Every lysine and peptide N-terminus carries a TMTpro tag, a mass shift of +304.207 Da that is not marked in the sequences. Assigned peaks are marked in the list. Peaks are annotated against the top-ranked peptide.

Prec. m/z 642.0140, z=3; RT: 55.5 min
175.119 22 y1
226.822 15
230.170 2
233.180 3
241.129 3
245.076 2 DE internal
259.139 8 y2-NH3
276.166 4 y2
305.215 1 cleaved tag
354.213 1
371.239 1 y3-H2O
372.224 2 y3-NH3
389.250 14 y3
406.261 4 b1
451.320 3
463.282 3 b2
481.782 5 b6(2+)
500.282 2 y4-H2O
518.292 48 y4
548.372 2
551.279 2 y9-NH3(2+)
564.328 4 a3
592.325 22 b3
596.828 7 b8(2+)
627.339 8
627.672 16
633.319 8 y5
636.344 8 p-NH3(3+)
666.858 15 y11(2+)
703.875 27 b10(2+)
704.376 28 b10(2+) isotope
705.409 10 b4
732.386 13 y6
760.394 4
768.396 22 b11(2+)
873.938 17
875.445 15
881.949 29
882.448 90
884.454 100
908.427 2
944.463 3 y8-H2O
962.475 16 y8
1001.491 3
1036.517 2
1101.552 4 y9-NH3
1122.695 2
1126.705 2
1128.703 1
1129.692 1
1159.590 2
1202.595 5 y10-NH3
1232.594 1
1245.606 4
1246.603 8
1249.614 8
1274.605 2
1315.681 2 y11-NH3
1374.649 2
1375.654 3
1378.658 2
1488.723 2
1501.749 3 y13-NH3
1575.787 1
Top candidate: TGELTRTEVDELTR
P(correct): 99%
Competing matches: none in contention
Explained intensity: 47% | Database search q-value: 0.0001 | Observed mass: 1923.020 Da

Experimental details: Peptides were produced with trypsin as the protease. Recorded on Orbitrap Fusion Lumos.